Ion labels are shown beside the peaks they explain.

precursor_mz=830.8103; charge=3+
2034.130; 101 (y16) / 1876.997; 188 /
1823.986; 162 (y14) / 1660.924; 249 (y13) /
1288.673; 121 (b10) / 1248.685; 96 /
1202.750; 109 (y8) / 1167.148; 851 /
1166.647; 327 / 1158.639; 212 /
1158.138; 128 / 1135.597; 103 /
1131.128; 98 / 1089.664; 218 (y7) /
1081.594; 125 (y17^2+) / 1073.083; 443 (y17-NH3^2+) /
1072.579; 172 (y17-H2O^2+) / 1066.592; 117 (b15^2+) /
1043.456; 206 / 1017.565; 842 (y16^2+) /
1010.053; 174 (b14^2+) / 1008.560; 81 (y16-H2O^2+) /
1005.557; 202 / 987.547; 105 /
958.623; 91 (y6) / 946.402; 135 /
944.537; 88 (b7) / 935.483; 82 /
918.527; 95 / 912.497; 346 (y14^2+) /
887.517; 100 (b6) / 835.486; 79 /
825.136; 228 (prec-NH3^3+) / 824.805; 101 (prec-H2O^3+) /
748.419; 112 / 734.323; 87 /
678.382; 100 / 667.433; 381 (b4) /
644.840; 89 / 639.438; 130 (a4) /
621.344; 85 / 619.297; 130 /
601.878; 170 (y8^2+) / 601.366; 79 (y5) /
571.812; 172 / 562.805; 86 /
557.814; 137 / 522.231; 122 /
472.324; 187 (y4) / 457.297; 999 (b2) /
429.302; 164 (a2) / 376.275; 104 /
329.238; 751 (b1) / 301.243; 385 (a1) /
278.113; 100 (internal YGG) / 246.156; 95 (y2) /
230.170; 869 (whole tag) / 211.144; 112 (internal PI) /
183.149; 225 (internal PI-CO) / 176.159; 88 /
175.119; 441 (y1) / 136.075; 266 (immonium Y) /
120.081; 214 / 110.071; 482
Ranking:
  (tmt)-VQPIYGGTNEIMK(tmt)ELIAR (99%)
Chemical formula: C106[13C]8H190N26[15N]2O31S
Explained intensity: 65%
Cleavages seen: 14 of 17
Taxon: Mus musculus
Precursor neutral mass: 2489.409 Da
Residues the ladder does not order: P3-I4, T8-E10

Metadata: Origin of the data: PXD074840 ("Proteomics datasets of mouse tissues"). The sample under study is from Mus musculus. The sample: strain: C57BL/6N; sex: male and female mixed in TMT set. Digestion protease: trypsin. Which instrument and fragmentation? Orbitrap Exploris 240 and HCD.